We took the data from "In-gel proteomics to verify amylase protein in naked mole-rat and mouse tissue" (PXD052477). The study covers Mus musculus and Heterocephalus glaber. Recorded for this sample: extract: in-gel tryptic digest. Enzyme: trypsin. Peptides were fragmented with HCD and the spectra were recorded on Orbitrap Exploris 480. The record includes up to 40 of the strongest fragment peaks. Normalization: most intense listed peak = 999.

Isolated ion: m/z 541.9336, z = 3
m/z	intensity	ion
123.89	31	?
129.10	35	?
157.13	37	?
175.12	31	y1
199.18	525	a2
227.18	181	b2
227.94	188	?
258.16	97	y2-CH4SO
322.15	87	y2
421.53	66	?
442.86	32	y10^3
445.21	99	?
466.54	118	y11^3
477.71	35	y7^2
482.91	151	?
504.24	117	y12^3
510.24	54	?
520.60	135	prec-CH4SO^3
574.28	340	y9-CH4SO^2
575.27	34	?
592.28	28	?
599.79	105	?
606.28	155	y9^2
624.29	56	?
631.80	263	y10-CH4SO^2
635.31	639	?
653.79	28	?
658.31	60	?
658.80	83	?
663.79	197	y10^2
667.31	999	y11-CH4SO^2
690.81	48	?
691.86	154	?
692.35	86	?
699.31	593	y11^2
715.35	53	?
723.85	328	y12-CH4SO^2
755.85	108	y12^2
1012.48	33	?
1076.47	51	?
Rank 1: LLADKEREM(+15.99)AEM(+15.99)R
Confidence: 0.99
Elemental formula: C65H114N20O24S2 | Calculated mass: 1622.7756 Da | Error: +2.1 ppm | Bonds covered: 7 of 12 | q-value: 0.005 | Order not shown by the fragments: K5-E6, R7-E11